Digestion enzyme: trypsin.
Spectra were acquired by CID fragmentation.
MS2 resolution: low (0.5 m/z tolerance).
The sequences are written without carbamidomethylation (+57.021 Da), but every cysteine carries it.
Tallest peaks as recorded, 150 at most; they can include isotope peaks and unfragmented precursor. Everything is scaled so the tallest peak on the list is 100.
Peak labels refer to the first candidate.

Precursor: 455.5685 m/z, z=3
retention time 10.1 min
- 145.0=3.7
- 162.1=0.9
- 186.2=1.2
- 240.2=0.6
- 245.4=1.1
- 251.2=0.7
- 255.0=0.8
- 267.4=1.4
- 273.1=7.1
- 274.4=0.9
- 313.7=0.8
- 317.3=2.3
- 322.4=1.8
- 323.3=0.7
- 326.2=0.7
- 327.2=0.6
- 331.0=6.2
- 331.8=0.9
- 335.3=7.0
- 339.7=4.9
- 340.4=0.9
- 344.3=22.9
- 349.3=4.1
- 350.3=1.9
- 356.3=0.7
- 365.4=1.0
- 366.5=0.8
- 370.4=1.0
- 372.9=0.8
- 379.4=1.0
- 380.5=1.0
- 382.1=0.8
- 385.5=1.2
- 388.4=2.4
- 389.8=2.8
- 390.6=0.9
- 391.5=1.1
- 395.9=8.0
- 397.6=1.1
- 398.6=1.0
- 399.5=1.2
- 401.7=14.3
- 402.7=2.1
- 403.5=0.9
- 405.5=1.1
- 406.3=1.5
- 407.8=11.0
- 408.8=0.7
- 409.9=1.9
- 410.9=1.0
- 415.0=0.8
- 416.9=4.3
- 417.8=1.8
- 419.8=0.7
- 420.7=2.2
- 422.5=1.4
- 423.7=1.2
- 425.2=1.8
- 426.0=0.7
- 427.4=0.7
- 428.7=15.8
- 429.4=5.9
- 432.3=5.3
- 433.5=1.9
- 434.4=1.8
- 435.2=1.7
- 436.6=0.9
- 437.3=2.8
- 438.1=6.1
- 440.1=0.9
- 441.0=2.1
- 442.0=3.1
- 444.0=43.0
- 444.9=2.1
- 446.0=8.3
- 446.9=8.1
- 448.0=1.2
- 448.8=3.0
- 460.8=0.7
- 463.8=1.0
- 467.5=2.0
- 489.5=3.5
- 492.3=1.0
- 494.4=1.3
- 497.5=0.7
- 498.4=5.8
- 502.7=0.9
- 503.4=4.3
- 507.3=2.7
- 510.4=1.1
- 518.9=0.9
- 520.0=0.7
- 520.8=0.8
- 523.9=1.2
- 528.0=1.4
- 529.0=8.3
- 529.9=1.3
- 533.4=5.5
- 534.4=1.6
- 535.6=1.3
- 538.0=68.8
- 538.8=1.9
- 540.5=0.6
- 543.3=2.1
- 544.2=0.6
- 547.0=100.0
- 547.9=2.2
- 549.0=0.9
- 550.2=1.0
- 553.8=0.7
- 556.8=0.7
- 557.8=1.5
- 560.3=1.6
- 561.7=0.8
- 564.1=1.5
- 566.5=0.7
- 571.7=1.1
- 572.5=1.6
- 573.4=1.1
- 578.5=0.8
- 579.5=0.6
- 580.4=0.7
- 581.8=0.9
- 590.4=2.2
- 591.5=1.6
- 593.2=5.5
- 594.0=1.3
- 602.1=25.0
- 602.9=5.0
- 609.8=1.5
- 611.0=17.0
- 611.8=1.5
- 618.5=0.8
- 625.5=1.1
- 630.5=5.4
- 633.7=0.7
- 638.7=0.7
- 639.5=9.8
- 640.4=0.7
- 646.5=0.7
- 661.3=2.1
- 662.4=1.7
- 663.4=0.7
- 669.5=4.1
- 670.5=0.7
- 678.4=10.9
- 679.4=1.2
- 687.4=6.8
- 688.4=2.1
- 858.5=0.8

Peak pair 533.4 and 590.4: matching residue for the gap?
The peaks are 57.0 apart, matching glycine (G) with residue mass 57.0.

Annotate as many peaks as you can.
y4 432.3
y5 +T 533.4
y6 +G 590.4
y7 +P 687.4
y10++ +HGN 498.4
y11++ +P 547.0
y12++ +Q 611.0
y13++ +G 639.5
b2 +SG 145.0
b3 +Q 273.1
b5 +PH 507.3
b7 +GN 678.4
b7++ 339.7
b8++ +P 388.4
b9++ +G 416.9
y11-H2O++ 538.0
y12-H2O++ 602.1
y7++ or y3-NH3 344.3
y8++ or y12-H2O+++ 401.7
y12+++ or b9-H2O++ 407.8
y5 iso1 534.4
b7 iso1 679.4
y7 iso1 688.4

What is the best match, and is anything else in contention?
SGQPHGNPGTATLK (secure, 99%)